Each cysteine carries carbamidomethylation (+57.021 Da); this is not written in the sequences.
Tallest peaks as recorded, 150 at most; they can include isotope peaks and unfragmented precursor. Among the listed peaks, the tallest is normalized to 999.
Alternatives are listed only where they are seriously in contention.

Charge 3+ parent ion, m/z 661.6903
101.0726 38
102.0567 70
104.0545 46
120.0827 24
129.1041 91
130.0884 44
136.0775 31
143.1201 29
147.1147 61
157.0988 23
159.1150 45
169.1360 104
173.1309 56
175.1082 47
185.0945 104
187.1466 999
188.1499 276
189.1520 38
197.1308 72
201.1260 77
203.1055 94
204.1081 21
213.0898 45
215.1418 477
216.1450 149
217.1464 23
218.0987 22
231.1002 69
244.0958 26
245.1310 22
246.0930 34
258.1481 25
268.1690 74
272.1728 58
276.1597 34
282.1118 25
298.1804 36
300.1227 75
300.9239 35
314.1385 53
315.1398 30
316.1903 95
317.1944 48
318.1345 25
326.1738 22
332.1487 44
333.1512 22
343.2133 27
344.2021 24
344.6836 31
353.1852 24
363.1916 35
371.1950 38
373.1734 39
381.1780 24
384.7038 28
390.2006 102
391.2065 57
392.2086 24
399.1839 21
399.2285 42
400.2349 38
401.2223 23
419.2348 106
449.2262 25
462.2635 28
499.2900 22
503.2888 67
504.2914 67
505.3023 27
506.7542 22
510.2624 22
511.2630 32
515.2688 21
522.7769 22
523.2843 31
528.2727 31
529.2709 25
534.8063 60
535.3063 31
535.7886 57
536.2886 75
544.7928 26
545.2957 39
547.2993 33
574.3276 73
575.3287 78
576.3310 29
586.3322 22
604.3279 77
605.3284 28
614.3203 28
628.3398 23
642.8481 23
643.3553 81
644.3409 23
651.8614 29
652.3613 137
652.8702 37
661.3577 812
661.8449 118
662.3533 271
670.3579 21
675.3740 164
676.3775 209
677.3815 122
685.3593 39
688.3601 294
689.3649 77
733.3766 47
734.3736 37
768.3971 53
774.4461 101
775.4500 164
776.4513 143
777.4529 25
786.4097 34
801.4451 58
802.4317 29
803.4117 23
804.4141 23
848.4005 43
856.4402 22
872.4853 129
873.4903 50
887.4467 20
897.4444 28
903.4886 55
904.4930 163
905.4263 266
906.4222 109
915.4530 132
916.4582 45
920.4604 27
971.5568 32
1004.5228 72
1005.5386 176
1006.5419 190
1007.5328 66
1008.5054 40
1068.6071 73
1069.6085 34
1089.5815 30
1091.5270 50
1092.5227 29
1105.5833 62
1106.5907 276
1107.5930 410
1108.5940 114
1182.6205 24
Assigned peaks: y1 +K = 147.11, y2 +E = 276.16, y3 +S = 363.19, y4 +V = 462.26, y6 +PE = 688.36, y6 2+ = 344.68, y7 +I = 801.45, y7 2+ = 401.22, y8 +A = 872.49, y9 +V = 971.56, y10 +P = 1068.61, y10 2+ = 534.81, b5 = 499.29, b6 +D = 614.32, b7 +A = 685.36, b8 +T = 786.41, b9 +E = 915.45, b10 2+ +P = 506.75, b12 +VA = 1182.62, y1-H2O = 129.10, y1-NH3 = 130.09, y2-H2O = 258.15, b8-H2O = 768.40, b8-H2O 2+ = 384.70, b9-H2O = 897.44, b9-H2O 2+ = 449.23, b16-NH3 2+ = 802.43, immonium E = 102.06, y10 2+ isotope = 535.31, y6 isotope = 689.36, y8 isotope = 873.49, b9 isotope = 916.46, y10 isotope = 1069.61
Suggested sequence: KVEAADATEPVAIPEVSEK (confidence 99%)
Monoisotopic mass: 1982.0208 Da
Error: +14.2 ppm
Matched intensity: 15%
Bond coverage: 13 of 18
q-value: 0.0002
Source protein: Acyl-CoA synthetase FdrA (fdrA, A0AAW9K6I9)
Position in protein: 509-527
Organism: Carnobacterium maltaromaticum
Order not fixed by the main ion series: K1-A5, P14-E15

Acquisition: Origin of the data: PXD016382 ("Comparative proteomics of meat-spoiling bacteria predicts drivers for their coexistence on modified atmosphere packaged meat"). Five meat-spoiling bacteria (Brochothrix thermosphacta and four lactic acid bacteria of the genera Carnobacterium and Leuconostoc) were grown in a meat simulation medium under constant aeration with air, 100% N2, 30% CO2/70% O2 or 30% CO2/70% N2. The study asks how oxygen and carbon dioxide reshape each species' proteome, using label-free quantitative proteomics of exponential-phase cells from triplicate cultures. Conditions of this sample: material: bacterial cells; medium: meat simulation medium; time: exponential growth phase. Cleaved with trypsin. The fragmentation method was HCD, and the measurements were made on Q Exactive HF-X.